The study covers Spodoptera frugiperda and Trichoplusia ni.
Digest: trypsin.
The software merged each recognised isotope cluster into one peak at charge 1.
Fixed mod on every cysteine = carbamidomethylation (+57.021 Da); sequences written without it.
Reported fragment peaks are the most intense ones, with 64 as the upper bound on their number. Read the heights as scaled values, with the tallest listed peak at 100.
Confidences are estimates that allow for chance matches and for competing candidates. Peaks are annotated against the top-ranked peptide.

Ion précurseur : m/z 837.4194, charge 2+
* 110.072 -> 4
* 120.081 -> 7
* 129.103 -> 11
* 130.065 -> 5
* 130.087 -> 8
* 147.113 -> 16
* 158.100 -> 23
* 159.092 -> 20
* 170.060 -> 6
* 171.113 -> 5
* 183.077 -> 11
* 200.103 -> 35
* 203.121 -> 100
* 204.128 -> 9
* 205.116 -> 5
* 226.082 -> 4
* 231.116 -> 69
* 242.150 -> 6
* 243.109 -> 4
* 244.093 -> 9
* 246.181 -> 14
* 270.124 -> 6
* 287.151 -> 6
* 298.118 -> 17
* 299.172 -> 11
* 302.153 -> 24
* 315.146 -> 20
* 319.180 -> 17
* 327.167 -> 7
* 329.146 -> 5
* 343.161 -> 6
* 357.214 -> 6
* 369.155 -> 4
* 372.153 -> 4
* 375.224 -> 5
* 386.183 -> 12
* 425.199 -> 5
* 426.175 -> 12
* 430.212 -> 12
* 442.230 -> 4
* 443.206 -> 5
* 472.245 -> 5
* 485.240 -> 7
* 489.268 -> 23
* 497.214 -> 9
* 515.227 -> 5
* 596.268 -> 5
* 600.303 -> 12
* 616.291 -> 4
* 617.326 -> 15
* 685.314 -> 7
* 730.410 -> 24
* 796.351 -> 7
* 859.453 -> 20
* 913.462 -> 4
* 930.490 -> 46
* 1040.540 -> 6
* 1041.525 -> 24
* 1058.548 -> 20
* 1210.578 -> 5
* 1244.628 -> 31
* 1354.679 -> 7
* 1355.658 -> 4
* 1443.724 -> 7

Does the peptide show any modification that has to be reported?
No, none to report.

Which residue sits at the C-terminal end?
Lysine, symbol K.

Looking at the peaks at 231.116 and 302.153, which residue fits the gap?
Measured gap 71.037 versus residue mass 71.037: a match to alanine (A).

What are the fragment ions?
129.103,y1-H2O
130.087,y1-NH3
147.113,y1
159.092,immonium W
171.113,int(VA)
200.103,int(AQ)
203.121,a2
226.082,int(NE-H2O)
231.116,b2
242.150,int(LQ)
243.109,int(QN)
244.093,int(NE)
246.181,y2
287.151,int(QW-CO)
299.172,int(VAQ)
302.153,b3
315.146,int(QW)
329.146,int(QAE)
343.161,int(NEV)
357.214,y3-H2O
372.153,int(QNE)
375.224,y3
386.183,int(AQW)
430.212,b4
442.230,int(QAEL)
443.206,int(QWQ)
472.245,y4-NH3
489.268,y4
515.227,int(WQAE)
600.303,y5-NH3
616.291,b5
617.326,y5
730.410,y6
859.453,y7
913.462,y8-NH3
930.490,y8
1040.540,y9-H2O
1041.525,y9-NH3
1058.548,y9
1244.628,y10
1354.679,y11-H2O
1355.658,y11-NH3
1443.724,y12

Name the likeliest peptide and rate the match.
MVAQWQAELQNEVK (99%)

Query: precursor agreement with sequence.
By calculation the m/z is 837.4194, which means an error of 0.0 ppm.

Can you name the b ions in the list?
b2, b3, b4 and b5.

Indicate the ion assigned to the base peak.
m/z 203.121: a2, the first 2 residues (MV), charge 1+, minus CO.

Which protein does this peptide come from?
Nucleolar complex protein 2 homolog (LOC118272990, A0A9R0D9R8, Spodoptera frugiperda), residues 149 to 162 (not unique: other genes encoding it, 1).